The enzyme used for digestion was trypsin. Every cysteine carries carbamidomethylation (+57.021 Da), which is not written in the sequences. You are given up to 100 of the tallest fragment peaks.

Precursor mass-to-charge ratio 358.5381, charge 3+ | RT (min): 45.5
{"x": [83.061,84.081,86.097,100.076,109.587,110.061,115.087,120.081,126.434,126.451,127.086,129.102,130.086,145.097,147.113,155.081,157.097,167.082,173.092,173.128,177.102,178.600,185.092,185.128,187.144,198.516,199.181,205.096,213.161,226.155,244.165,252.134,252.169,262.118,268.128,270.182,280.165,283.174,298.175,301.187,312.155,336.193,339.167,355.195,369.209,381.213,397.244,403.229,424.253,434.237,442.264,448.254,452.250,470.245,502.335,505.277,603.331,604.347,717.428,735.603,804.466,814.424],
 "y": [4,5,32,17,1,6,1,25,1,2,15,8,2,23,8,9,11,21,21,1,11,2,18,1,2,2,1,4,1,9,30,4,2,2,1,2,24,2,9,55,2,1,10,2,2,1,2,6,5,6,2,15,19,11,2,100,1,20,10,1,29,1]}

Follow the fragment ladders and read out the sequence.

The neutral mass of the precursor (m/z 358.5381, 3+) is 1072.592 Da.

In the y series, reading runs from the C-terminus and begins at water plus a proton (19.018):
y1 147.113: +128.095 = K
y2 244.165: +97.052 = P
y3 301.187: +57.022 = G
y4 448.254: +147.067 = F
y5 505.277: +57.023 = G
y6 604.347: +99.070 = V
y7 717.428: +113.081 = L/I
y8 804.466: +87.038 = S
Subtract the last y ion from the whole peptide (MH+): 269.13 = residues left unassigned

That gives {269.13}SLVGFGPK; these steps do not settle the rest. Mass does not tell L from I, so L stands for either.

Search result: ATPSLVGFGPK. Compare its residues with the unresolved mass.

ATP weighs 269.138, for the gap of 269.13.
The whole peptide comes to 1072.592 Da, against 1072.592 measured.

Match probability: 99%
Explained peaks: 84.081: imm(K-17), 86.097: imm(L/I), 120.081: imm(F), 129.102: y1-18, 130.086: y1-17, 145.097: a2, 147.113: y1, 155.081: b2-18, 157.097: internal VG, 167.082: internal PS-18, 173.092: b2, 177.102: internal GF-28, 185.092: internal PS, 205.096: internal GF, 213.161: internal LV, 226.155: y2-18, 244.165: y2, 252.134: b3-18, 262.118: internal GFG, 270.182: internal LVG, 280.165: internal PSL-18, 283.174: y3-18, 298.175: internal PSL, 301.187: y3, 339.167: b4-18, 397.244: internal PSLV, 448.254: y4, 452.250: b5-18, 505.277: y5, 604.347: y6, 717.428: y7, 804.466: y8